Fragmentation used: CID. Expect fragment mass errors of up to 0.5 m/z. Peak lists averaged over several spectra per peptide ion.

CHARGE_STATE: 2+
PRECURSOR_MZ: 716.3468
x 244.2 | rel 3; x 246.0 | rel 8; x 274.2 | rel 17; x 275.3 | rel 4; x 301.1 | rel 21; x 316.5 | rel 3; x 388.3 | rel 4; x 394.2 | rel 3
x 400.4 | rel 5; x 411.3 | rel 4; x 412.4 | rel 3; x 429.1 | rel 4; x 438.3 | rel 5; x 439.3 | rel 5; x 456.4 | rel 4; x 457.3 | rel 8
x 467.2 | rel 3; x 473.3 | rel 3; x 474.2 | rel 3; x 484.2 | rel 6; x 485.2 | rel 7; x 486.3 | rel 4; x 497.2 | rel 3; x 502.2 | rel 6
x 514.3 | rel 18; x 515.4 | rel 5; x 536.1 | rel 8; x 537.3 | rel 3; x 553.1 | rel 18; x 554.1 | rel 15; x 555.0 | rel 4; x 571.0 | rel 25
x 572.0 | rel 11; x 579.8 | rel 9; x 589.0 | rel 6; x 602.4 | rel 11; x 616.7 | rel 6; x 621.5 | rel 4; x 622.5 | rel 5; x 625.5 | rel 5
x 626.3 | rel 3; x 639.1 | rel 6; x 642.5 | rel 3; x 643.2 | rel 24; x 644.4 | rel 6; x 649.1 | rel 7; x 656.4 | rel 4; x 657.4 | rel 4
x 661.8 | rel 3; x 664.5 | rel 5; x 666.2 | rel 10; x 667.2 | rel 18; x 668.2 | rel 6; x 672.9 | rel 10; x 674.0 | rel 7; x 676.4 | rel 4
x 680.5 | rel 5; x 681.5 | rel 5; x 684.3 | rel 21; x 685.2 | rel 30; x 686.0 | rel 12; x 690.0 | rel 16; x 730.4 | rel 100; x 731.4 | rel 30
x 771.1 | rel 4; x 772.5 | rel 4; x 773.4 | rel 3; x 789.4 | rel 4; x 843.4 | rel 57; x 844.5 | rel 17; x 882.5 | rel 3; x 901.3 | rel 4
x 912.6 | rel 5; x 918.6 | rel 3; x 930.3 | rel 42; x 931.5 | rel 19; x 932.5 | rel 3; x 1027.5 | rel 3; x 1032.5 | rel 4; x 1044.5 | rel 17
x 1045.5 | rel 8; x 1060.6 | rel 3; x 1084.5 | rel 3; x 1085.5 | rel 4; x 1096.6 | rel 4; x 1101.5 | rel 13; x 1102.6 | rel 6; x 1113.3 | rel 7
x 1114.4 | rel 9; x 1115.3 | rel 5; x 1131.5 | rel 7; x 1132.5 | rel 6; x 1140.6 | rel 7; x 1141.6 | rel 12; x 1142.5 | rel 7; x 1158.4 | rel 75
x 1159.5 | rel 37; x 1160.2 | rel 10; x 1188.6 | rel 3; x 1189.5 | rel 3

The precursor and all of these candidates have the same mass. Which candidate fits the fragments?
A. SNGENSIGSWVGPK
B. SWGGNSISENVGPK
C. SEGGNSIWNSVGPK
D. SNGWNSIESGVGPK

B, peptide SWGGNSISENVGPK. b and y ions that find a matching peak: 14 for A, 22 for B, 12 for C and 9 for D.

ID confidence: confident
Peak annotations: 244.2 (y2), 301.1 (y3), 400.4 (y4), 514.3 (y5), 643.2 (y6), 730.4 (y7), 843.4 (y8), 930.3 (y9), 1044.5 (y10), 1101.5 (y11), 1158.4 (y12), 579.8 (y12^2), 672.9 (y13^2), 274.2 (b2), 502.2 (b5), 789.4 (b8), 1032.5 (b10), 1131.5 (b11), 1188.6 (b12), 497.2 (y5-NH3), 1027.5 (y10-NH3), 1084.5 (y11-NH3), 1140.6 (y12-H2O), 484.2 (b5-H2O), 485.2 (b5-NH3), 684.3 (b7-H2O), 685.2 (b7-NH3), 901.3 (b9-NH3), 1114.4 (b11-NH3), 246.0 (a2), 571.0 (b6-H2O or y12-H2O^2), 515.4 (y5 M+1), 731.4 (y7 M+1), 844.5 (y8 M+1), 1045.5 (y10 M+1), 1102.6 (y11 M+1), 1115.3 (b11-NH3 M+1), 1132.5 (b11 M+1), 1159.5 (y12 M+1), 1189.5 (b12 M+1)